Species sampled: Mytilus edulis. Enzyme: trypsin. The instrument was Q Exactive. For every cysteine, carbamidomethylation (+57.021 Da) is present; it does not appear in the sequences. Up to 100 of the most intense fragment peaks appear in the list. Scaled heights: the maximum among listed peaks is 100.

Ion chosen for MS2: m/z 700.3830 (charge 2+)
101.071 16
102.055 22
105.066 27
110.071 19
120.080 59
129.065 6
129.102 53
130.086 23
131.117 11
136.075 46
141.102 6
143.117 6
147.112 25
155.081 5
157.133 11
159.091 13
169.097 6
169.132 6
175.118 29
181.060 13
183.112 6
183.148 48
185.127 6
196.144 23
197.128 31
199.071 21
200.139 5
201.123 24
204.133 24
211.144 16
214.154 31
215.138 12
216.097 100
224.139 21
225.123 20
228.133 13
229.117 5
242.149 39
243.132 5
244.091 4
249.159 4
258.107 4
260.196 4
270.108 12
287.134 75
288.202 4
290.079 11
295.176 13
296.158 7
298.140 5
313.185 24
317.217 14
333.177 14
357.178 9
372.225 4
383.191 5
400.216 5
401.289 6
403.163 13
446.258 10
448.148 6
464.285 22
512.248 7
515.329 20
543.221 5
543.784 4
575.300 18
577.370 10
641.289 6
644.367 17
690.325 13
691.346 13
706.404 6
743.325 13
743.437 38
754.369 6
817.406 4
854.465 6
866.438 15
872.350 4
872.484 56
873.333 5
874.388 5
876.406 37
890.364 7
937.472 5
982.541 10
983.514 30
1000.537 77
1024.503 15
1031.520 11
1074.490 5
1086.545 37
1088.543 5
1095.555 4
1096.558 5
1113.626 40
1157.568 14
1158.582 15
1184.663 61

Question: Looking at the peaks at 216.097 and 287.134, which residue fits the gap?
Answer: The peaks are 71.037 apart, matching alanine (A) with residue mass 71.037.

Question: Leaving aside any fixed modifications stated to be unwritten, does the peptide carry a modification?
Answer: Modifications to report: none.

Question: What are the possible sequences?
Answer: SQALQEVENLLR
Reliability: firm, 99%

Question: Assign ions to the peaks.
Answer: 216.097 b(2) | 1000.537 y(8) | 287.134 b(3) | 1184.663 y(10) | 872.484 y(7) | 1113.626 y(9) | 743.437 y(6) | 983.514 y(8)-NH3 | 175.118 y(1) | 102.055 imm E | 199.071 b(2)-NH3 | 515.329 y(4) | 644.367 y(5) | 101.071 imm Q | 270.108 b(3)-NH3 | 982.541 y(8)-H2O | 357.178 int QEV | 401.289 y(3) | 854.465 y(7)-H2O | 400.216 b(4) | 383.191 b(4)-NH3 | 372.225 y(6)(2+) | 288.202 y(2)
Probably mixed in: QLAPIWDELGEK/2 at m/z 699.87, with 147.112 y(1) | 242.149 b(2) | 313.185 b(3) | 333.177 y(3) | 446.258 y(4) | 575.300 y(5) | 690.325 y(6) | 876.406 y(7) | 1086.545 y(9)